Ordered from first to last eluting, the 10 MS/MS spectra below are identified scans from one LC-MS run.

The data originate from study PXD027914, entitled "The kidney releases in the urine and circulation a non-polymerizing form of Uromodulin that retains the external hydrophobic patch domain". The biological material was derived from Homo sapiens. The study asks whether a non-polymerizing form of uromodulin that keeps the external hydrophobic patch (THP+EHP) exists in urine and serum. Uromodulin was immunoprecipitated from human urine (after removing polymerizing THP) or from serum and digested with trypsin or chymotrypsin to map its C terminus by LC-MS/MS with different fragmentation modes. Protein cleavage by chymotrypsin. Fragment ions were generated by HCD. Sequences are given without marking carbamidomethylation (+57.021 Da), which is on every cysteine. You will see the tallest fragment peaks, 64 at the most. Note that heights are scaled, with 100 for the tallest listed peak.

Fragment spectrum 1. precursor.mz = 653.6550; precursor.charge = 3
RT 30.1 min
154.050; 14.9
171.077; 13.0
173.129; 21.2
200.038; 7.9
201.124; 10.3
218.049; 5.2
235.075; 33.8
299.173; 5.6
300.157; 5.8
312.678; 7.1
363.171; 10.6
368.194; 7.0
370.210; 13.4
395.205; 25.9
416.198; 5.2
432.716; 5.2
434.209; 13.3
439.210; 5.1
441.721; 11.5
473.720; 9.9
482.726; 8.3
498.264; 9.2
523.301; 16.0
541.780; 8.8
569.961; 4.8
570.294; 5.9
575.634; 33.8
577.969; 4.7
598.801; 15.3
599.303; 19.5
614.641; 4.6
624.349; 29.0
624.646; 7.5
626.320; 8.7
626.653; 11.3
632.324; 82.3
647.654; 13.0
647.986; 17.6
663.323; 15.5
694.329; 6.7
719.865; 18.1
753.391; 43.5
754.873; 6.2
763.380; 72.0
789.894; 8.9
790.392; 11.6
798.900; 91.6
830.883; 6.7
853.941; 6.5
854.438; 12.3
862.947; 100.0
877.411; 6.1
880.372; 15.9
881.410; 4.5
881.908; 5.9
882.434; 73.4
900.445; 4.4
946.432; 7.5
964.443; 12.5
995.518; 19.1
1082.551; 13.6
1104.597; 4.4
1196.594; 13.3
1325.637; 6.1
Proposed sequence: SM(ox)KASLENSLEETKGRY
Probability: 99%
Also possible: none
Explained intensity: 83%
Assignments: 171.08 [b2-CH4SO], 173.13 [int. SL-CO], 201.12 [int. SL], 235.08 [b2], 299.17 [b3-CH4SO], 312.68 [y5^2], 363.17 [b3], 368.19 [y6-H2O^2], 370.21 [b4-CH4SO], 395.21 [y3], 416.20 [b4-H2O], 432.72 [y7-H2O^2], 434.21 [b4], 439.21 [b8^2], 441.72 [y7^2], 473.72 [b9-H2O^2], 482.73 [b9^2], 498.26 [y8^2], 523.30 [y4], 541.78 [y9^2], 575.63 [y15^3], 598.80 [y10^2], 599.30 [y10^2 M+1], 624.35 [y5], 624.65 [y16^3], 632.32 [prec-CH4SO^3], 647.65 [prec-H2O^3], 647.99 [prec-NH3^3], 663.32 [y11^2], 719.87 [y12^2], 753.39 [y6], 754.87 [y13-NH3^2], 789.89 [y14-H2O^2], 790.39 [y14-NH3^2], 798.90 [y14^2], 853.94 [y15-H2O^2], 854.44 [y15-NH3^2], 862.95 [y15^2], 877.41 [b8], 882.43 [y7], 900.45 [b9-CH4SO], 946.43 [b9-H2O], 964.44 [b9], 995.52 [y8], 1082.55 [y9], 1196.59 [y10], 1325.64 [y11]

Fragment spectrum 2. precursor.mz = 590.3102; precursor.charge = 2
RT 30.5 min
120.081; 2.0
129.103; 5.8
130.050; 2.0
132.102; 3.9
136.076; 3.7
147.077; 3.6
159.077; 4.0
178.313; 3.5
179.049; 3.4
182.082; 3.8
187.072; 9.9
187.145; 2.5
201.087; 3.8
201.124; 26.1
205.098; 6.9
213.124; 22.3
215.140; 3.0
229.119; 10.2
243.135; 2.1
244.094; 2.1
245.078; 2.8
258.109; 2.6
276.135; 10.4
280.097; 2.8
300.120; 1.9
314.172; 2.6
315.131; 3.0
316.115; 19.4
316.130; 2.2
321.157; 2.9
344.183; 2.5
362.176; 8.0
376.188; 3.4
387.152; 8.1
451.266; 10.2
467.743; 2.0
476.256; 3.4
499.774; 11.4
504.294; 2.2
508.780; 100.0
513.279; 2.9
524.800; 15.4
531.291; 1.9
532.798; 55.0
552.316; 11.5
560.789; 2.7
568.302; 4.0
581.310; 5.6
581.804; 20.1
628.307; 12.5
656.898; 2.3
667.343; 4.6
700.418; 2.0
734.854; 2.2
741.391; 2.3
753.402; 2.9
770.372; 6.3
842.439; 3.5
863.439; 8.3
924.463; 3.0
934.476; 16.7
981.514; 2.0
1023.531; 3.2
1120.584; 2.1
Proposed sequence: DIAGRDITRY
Probability: 99%
Also possible: none
Explained intensity: 41%
Assignments: 136.08 [Y immonium], 182.08 [y1], 187.15 [int. IT-CO], 201.12 [a2], 215.14 [int. IT], 229.12 [b2], 321.16 [y2-NH3], 467.74 [y8-NH3^2], 476.26 [y8^2], 499.77 [b9^2], 513.28 [b5], 532.80 [y9^2], 552.32 [y4], 581.31 [prec-H2O^2], 581.80 [prec-NH3^2], 628.31 [b6], 667.34 [y5], 741.39 [b7], 842.44 [b8], 863.44 [y7-NH3], 934.48 [y8-NH3], 981.51 [b9-NH3]

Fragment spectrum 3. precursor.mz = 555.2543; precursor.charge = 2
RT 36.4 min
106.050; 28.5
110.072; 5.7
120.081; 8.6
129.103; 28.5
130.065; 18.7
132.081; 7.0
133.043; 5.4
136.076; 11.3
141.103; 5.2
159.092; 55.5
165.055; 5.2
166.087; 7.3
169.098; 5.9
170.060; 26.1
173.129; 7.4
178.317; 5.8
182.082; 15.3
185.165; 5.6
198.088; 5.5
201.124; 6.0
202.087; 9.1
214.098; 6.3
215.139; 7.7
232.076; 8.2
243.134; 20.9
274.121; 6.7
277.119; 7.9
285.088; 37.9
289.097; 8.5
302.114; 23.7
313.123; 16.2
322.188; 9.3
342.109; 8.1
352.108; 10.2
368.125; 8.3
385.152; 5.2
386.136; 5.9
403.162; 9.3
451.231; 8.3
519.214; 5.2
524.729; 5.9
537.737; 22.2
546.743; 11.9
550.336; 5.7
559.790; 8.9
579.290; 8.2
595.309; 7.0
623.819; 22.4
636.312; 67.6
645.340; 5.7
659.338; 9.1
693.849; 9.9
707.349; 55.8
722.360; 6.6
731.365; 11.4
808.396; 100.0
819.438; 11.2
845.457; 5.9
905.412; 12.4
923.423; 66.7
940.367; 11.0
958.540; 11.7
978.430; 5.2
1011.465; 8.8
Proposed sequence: WDTAGQERF
Probability: 99%
Also possible: none
Explained intensity: 47%
Assignments: 120.08 [F immonium], 159.09 [W immonium], 166.09 [y1], 274.12 [a2], 302.11 [b2], 322.19 [y2], 385.15 [b3-H2O], 403.16 [b3], 451.23 [y3], 546.74 [prec-NH3^2], 579.29 [y4], 636.31 [y5], 707.35 [y6], 808.40 [y7], 905.41 [y8-H2O], 923.42 [y8]

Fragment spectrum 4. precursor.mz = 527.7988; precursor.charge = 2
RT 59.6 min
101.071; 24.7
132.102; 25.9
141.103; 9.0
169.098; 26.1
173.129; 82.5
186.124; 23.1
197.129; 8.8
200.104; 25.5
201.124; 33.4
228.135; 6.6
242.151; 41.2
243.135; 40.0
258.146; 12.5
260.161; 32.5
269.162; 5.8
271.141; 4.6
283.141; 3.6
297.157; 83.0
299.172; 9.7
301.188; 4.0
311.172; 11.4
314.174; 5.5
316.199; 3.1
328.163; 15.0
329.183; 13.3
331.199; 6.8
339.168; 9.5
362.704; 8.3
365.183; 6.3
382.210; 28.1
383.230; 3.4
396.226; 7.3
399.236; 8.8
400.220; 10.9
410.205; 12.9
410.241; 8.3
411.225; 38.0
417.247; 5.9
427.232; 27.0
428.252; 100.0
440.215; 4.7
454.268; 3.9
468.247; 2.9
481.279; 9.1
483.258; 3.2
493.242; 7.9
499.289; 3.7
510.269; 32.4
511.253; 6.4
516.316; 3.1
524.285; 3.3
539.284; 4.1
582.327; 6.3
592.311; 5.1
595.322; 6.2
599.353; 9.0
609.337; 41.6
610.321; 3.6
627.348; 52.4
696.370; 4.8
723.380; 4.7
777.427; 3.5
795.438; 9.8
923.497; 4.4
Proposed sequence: TVGAAQVPAQL
Probability: 99%
Also possible: none
Explained intensity: 82%
Assignments: 101.07 [Q immonium], 132.10 [y1], 141.10 [int. PA-CO], 169.10 [int. PA], 173.13 [a2], 197.13 [int. VP], 200.10 [int. AQ], 201.12 [b2], 228.14 [int. QV], 242.15 [y2-H2O], 243.14 [y2-NH3], 258.15 [b3], 260.16 [y2], 271.14 [int. AAQ], 297.16 [int. PAQ], 299.17 [int. AQV], 301.19 [a4], 311.17 [b4-H2O], 314.17 [y3-NH3], 328.16 [int. GAAQ], 329.18 [b4], 331.20 [y3], 382.21 [b5-H2O], 396.23 [int. AQVP], 400.22 [b5], 410.24 [y4-H2O], 411.23 [y4-NH3], 428.25 [y4], 510.27 [b6-H2O], 511.25 [b6-NH3], 599.35 [a7], 609.34 [b7-H2O], 610.32 [b7-NH3], 627.35 [b7], 777.43 [b9-H2O], 795.44 [b9], 923.50 [b10]

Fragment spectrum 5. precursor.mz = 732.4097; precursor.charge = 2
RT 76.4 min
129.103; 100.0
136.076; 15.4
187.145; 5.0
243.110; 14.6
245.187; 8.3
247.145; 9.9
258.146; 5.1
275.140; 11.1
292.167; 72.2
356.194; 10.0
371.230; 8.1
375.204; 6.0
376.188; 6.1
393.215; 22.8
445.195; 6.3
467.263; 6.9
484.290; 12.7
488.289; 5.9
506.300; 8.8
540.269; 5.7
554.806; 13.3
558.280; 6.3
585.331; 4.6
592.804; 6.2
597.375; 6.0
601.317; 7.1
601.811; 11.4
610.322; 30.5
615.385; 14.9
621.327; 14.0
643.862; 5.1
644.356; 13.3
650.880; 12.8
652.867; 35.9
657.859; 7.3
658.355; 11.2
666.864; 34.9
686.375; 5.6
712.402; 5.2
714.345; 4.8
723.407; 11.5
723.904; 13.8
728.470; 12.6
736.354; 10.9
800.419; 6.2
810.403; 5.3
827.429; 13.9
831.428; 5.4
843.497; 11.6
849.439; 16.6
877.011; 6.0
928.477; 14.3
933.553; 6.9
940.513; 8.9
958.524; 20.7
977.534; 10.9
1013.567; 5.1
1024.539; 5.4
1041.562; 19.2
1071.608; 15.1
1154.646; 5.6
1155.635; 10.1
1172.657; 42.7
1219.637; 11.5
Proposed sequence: YKTIDDLKNQIL
Probability: 99%
Also possible: none
Explained intensity: 63%
Assignments: 136.08 [Y immonium], 243.11 [int. NQ], 245.19 [y2], 275.14 [b2-NH3], 292.17 [b2], 356.19 [int. NQI], 375.20 [b3-H2O], 376.19 [b3-NH3], 393.22 [b3], 445.20 [int. TIDD], 484.29 [int. LKNQ], 488.29 [b4-H2O], 506.30 [b4], 601.32 [b10-H2O^2], 601.81 [b10-NH3^2], 610.32 [b10^2], 615.39 [y5], 621.33 [b5], 650.88 [y11^2], 657.86 [b11-H2O^2], 658.36 [b11-NH3^2], 666.86 [b11^2], 723.41 [prec-H2O^2], 723.90 [prec-NH3^2], 728.47 [y6], 736.35 [b6], 831.43 [b7-H2O], 843.50 [y7], 849.44 [b7], 940.51 [y8-H2O], 958.52 [y8], 977.53 [b8], 1071.61 [y9], 1154.65 [y10-H2O], 1155.64 [y10-NH3], 1172.66 [y10], 1219.64 [b10]

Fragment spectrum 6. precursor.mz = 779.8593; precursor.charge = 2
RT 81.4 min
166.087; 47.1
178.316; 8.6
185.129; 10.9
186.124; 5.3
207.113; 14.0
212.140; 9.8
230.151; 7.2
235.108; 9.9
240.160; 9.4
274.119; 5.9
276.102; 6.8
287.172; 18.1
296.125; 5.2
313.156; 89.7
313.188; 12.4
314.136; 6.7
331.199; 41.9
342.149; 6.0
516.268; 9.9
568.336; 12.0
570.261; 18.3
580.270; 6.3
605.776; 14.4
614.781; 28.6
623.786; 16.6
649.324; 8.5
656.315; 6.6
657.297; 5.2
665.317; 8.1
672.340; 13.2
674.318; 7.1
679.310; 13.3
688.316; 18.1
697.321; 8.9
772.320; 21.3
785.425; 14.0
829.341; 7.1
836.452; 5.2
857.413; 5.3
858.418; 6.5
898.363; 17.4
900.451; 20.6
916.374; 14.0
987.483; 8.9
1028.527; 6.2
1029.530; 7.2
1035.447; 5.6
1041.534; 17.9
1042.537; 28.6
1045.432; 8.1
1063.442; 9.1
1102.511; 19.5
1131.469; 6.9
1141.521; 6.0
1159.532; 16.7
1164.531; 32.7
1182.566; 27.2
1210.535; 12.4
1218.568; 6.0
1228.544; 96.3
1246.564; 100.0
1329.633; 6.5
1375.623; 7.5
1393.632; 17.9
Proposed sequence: KTTPPM(ox)LDSDGSFF
Probability: 99%
Also possible: none
Explained intensity: 70%
Assignments: 166.09 [y1], 207.11 [int. SF-CO], 212.14 [b2-H2O], 230.15 [b2], 235.11 [int. SF], 313.16 [y2], 313.19 [b3-H2O], 331.20 [b3], 342.15 [int. PPM(ox)], 570.26 [int. PPM(ox)LD], 580.27 [b11^2], 614.78 [b12-H2O^2], 623.79 [b12^2], 657.30 [int. PPM(ox)LDS], 672.34 [b6], 688.32 [b13-H2O^2], 697.32 [b13^2], 785.43 [b7], 836.45 [b8-CH4SO], 900.45 [b8], 987.48 [b9], 1102.51 [b10], 1131.47 [y10], 1141.52 [b11-H2O], 1159.53 [b11], 1164.53 [y11-CH4SO], 1182.57 [b12-CH4SO], 1218.57 [a12], 1228.54 [b12-H2O], 1246.56 [b12], 1329.63 [b13-CH4SO], 1375.62 [b13-H2O], 1393.63 [b13]

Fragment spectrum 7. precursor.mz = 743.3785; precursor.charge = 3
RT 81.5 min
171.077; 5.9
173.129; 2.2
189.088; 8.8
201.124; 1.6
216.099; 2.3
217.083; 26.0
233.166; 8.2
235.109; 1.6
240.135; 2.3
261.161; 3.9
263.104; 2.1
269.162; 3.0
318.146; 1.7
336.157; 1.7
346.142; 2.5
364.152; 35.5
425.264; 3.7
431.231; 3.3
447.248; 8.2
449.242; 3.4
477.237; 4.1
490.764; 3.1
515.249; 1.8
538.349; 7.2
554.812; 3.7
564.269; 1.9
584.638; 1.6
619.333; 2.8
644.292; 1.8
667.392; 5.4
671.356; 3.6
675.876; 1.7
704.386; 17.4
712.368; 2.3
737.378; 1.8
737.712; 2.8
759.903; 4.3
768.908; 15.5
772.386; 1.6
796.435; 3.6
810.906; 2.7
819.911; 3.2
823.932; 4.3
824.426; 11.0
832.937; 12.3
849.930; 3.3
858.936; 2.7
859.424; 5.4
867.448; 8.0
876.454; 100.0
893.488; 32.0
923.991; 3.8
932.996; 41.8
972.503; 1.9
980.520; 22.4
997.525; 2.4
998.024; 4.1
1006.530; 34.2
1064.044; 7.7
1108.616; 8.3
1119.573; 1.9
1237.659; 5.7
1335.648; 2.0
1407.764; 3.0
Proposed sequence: TDFLSQEGLEKSPEEIRHL
Probability: 99%
Also possible: none
Explained intensity: 92%
Assignments: 173.13 [int. LS-CO], 189.09 [a2], 201.12 [int. LS], 216.10 [int. SQ], 217.08 [b2], 233.17 [int. FL-CO], 235.11 [int. DF-CO], 261.16 [int. FL], 263.10 [int. DF], 269.16 [y2], 336.16 [a3], 346.14 [b3-H2O], 364.15 [b3], 425.26 [y3], 447.25 [y7^2], 449.24 [a4], 477.24 [b4], 490.76 [y8^2], 538.35 [y4], 554.81 [y9^2], 564.27 [b5], 619.33 [y10^2], 667.39 [y5], 671.36 [y17^3], 675.88 [y11^2], 704.39 [y12^2], 737.38 [prec-H2O^3], 737.71 [prec-NH3^3], 759.90 [y13-H2O^2], 768.91 [y13^2], 796.44 [y6], 823.93 [y14-H2O^2], 824.43 [y14-NH3^2], 832.94 [y14^2], 867.45 [y15-H2O^2], 876.45 [y15^2], 893.49 [y7], 923.99 [y16-H2O^2], 933.00 [y16^2], 980.52 [y8], 997.53 [y17-H2O^2], 998.02 [y17-NH3^2], 1006.53 [y17^2], 1064.04 [y18^2], 1108.62 [y9], 1237.66 [y10], 1335.65 [b12], 1407.76 [y12]

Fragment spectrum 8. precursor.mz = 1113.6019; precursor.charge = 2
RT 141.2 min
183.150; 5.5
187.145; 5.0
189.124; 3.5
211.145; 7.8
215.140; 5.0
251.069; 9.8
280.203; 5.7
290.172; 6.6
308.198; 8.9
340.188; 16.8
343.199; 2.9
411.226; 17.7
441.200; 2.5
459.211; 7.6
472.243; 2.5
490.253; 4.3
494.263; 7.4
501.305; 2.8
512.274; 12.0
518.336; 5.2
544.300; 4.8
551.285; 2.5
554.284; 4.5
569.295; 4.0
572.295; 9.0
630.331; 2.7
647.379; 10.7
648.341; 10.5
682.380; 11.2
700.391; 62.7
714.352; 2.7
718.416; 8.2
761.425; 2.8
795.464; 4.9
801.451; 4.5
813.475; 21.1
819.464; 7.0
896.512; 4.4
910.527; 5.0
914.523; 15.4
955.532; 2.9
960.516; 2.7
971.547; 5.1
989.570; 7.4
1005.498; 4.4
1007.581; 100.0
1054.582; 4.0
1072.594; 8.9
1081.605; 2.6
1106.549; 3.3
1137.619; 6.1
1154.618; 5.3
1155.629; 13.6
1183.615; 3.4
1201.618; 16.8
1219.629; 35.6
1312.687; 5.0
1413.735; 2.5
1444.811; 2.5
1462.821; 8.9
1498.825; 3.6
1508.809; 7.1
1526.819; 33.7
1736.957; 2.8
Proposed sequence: TLEDLKITGTM(ox)PPLPLEATGL
Probability: 99%
Also possible: none
Explained intensity: 86%
Assignments: 183.15 [int. PL-CO], 187.15 [a2], 189.12 [y2], 211.15 [int. PL], 215.14 [b2], 290.17 [y3], 308.20 [int. PPL], 340.19 [int. PLE], 343.20 [y4-H2O], 411.23 [int. PLEA], 441.20 [b4-H2O], 459.21 [b4], 472.24 [y5-H2O], 490.25 [y5], 512.27 [int. PLEAT], 518.34 [int. PPLPL], 544.30 [a5], 554.28 [b5-H2O], 569.30 [int. PLEATG], 572.30 [b5], 647.38 [int. PPLPLE], 682.38 [b6-H2O], 700.39 [b6], 795.46 [b7-H2O], 813.48 [b7], 896.51 [b8-H2O], 910.53 [y9], 914.52 [b8], 960.52 [b18-NH3^2], 971.55 [b9], 989.57 [y10-H2O], 1007.58 [y10], 1054.58 [b10-H2O], 1072.59 [b10], 1081.61 [prec-CH4SO^2], 1154.62 [y11], 1155.63 [b11-CH4SO], 1201.62 [b11-H2O], 1219.63 [b11], 1312.69 [y13], 1413.74 [b13], 1462.82 [y15-CH4SO], 1498.83 [a14], 1508.81 [b14-H2O], 1526.82 [b14], 1736.96 [b16]

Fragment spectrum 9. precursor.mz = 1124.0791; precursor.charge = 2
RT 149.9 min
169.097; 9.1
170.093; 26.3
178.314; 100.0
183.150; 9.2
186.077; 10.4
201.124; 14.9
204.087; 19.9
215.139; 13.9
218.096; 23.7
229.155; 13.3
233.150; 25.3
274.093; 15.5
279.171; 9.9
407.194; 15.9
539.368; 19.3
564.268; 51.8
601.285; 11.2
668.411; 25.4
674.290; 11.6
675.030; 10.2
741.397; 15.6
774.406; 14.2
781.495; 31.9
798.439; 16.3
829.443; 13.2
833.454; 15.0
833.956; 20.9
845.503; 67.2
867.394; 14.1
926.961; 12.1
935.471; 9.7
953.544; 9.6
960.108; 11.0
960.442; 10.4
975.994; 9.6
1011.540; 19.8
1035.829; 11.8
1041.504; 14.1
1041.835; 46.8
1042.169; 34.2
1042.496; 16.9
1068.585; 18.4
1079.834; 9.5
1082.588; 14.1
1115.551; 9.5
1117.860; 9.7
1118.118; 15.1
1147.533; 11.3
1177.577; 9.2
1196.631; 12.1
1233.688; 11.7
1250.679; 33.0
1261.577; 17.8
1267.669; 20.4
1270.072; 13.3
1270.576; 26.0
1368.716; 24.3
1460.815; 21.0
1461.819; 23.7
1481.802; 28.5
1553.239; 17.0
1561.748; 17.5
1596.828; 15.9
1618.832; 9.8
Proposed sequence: GLRIVEIGDENATLDGTDVLF
Probability: 99%
Also possible: none
Explained intensity: 22%
Assignments: 279.17 [y2], 539.37 [b5], 668.41 [b6], 741.40 [b14^2], 781.50 [b7], 926.96 [b18-NH3^2], 935.47 [b18^2], 953.54 [b9], 975.99 [b19-H2O^2], 1082.59 [b10], 1196.63 [b11], 1267.67 [b12], 1368.72 [b13], 1481.80 [b14], 1561.75 [y15-H2O], 1596.83 [b15]

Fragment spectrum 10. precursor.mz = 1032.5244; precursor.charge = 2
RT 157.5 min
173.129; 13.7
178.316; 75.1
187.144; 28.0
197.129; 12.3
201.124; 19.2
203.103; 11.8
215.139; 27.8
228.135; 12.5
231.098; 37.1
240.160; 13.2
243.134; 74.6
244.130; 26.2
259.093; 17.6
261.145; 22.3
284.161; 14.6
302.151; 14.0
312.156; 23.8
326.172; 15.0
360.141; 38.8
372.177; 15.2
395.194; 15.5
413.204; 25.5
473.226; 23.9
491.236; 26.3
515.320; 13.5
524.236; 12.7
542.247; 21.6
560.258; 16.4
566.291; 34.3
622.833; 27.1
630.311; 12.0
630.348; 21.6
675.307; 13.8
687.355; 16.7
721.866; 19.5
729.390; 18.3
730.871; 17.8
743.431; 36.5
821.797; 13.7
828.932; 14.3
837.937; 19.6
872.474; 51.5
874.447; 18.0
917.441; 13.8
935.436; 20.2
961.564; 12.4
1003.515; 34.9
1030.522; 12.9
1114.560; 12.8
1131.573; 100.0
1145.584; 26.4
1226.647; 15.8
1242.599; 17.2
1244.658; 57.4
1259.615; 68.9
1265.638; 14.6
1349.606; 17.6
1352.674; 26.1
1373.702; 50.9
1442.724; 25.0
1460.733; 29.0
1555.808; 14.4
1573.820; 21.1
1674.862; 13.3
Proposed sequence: TLTKADLEMQIESLTEEL
Probability: 99%
Also possible: none
Explained intensity: 62%
Assignments: 173.13 [int. SL-CO], 187.14 [a2], 197.13 [b2-H2O], 201.12 [int. SL], 203.10 [int. TE-CO], 215.14 [b2], 231.10 [int. TE], 243.13 [y2-H2O], 259.09 [int. EE], 261.15 [y2], 360.14 [int. TEE], 372.18 [y3-H2O], 473.23 [y4-H2O], 491.24 [y4], 515.32 [b5], 566.29 [b10^2], 622.83 [b11^2], 630.35 [b6], 687.36 [b12^2], 721.87 [b13-H2O^2], 730.87 [b13^2], 743.43 [b7], 828.93 [b15-H2O^2], 837.94 [b15^2], 872.47 [b8], 1003.52 [b9], 1131.57 [b10], 1226.65 [b11-H2O], 1244.66 [b11], 1373.70 [b12], 1442.72 [b13-H2O], 1460.73 [b13], 1555.81 [b14-H2O], 1573.82 [b14], 1674.86 [b15]